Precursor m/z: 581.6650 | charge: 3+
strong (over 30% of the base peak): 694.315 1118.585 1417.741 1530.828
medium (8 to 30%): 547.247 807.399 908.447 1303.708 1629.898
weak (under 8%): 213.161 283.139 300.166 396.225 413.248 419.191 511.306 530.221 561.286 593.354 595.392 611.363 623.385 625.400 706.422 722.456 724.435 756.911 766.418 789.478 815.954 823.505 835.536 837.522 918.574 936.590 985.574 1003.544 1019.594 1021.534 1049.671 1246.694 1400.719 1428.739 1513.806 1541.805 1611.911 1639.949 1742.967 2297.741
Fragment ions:
- 419.191: y3 +ERD
- 547.247: y4 +Q
- 694.315: y5 +F
- 807.399: y6 +I
- 908.447: y7 +T
- 1021.534: y8 +I
- 1118.585: y9 +P
- 1303.708: y11 +GK
- 1417.741: y12 +N
- 1530.828: y13 +I
- 1629.898: y14 +V
- 213.161: b2 +LV
- 625.400: b6
- 722.456: b7 +P
- 835.536: b8 +I
- 936.590: b9 +T
- 1049.671: b10 +I
- 530.221: y4-NH3
- 1400.719: y12-NH3
- 1513.806: y13-NH3
- 756.911: y13-H2O 2+
- 918.574: b9-H2O
- 300.166: internal NGK
- 413.248: internal INGK
Top candidate: LVINGKPITIFQERD
How sure: confident, 99%
Chemical formula: C79H131N21O23; Error: +0.3 ppm; Explained intensity: 84%; Bond coverage: 11 of 14; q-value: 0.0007; Neutral mass: 1741.973 Da; Specificity: one end was not made by the enzyme

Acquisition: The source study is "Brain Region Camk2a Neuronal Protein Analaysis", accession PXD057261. Biological source: Mus musculus. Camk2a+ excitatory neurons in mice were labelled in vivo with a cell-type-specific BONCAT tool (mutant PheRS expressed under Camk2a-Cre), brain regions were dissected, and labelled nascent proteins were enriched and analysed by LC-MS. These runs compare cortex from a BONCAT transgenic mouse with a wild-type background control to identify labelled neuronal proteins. Recorded for this sample: extract: BONCAT-labelled protein enrichment (DBCO beads). The protease used was trypsin. The experiment used timsTOF Pro as its mass spectrometer.